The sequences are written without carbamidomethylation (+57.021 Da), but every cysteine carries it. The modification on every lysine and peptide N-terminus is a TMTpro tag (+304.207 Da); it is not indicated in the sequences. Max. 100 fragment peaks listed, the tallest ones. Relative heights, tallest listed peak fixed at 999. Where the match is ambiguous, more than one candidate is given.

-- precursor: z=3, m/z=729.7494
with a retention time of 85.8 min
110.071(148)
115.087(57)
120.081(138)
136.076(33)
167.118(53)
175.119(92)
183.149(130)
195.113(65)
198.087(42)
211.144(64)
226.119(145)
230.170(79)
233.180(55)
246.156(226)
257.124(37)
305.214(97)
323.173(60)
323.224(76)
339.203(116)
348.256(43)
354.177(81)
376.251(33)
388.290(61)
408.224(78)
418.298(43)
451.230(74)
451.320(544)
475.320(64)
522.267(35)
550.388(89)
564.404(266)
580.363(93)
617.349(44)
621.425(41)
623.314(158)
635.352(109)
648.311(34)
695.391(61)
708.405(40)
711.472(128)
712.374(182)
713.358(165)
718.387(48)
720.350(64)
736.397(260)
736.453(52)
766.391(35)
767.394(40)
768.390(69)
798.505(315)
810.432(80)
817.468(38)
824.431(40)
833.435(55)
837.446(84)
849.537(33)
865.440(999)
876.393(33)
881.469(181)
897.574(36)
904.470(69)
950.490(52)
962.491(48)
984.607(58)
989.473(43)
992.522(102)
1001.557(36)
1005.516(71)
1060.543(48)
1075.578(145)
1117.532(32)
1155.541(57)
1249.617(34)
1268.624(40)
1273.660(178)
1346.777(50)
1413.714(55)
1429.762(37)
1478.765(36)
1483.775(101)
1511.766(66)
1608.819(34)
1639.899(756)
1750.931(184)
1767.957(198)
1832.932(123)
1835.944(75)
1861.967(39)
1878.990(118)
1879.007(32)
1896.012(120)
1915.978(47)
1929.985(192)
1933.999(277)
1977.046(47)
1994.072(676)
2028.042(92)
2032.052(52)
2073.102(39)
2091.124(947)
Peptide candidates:
1. GCTLEPIQSVSFLK | 0.99
Mods: only the fixed ones
Molecular formula: C86[13C]14H165N19[15N]4O28S
Error: -0.1 ppm
Share of listed intensity explained: 29%
Bonds covered: 12 of 13
Stretches of unproven order: G1-C2
Identified fragments:
mz,ion
865.44,b5
451.32,y1
798.51,y4
564.40,y2
736.40,b4
623.31,b3
1075.58,b7
120.08,immonium F
711.47,y3
339.20,int PIQ
305.21,intact tag
837.45,a5
984.61,y6
718.39,b4-H2O
962.49,b6
708.41,a4
897.57,y5
522.27,b2

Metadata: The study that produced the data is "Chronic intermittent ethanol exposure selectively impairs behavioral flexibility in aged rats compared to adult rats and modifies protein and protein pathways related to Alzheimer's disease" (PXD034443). The material is from Rattus norvegicus. Conditions of this sample: material: hippocampus; time: aged (70 weeks old at start); tmt mix: ethanol gavage and water gavage rats; fraction: 11. Proteins were subjected to digestion with trypsin. Acquired on Q Exactive HF.